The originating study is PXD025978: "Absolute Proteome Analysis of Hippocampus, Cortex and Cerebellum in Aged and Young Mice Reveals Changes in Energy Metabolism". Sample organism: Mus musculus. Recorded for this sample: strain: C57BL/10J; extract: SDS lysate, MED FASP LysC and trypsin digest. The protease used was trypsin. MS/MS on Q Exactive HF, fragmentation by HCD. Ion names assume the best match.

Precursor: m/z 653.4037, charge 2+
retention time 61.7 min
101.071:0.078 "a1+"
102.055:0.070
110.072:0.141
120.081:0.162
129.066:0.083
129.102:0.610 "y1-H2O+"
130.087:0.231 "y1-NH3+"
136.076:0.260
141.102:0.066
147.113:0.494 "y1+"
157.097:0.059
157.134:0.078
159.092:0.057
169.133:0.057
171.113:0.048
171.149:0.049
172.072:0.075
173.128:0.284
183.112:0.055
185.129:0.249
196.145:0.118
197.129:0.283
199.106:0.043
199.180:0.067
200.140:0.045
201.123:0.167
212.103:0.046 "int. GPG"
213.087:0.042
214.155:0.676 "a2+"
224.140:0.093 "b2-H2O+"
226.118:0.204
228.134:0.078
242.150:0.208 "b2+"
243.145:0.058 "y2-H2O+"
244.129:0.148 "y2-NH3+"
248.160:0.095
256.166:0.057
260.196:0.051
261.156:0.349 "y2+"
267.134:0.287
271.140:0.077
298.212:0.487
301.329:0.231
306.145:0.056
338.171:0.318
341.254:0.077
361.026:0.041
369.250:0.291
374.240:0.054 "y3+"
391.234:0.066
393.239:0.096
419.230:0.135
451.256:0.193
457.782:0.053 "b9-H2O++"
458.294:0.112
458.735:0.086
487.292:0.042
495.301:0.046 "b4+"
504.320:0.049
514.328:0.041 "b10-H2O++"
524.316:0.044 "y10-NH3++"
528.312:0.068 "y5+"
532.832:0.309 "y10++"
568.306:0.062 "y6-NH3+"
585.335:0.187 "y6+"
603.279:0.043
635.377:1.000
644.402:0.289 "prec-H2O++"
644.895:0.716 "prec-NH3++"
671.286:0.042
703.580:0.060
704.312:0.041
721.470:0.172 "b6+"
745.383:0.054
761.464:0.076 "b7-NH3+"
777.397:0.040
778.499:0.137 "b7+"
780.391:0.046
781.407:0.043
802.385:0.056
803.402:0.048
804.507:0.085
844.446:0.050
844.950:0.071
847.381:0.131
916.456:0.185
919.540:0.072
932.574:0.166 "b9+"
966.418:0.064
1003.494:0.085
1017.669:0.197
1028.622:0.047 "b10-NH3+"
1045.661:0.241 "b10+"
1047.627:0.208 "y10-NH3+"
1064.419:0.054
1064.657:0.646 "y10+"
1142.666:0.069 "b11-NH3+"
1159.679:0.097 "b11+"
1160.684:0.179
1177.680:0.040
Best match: QIPRILGPGLNK (confidence 0.99)
Formula: C59H104N18O15
Monoisotopic mass: 1304.7929 Da
Precursor mass error: -0.0 ppm
Matched intensity: 45%
Bonds covered: 7 of 11
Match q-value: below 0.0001
Taxon: Mus musculus
Neutral mass: 1304.793 Da
Order taken from the database: Q1-I2, P3-R4, P8-G9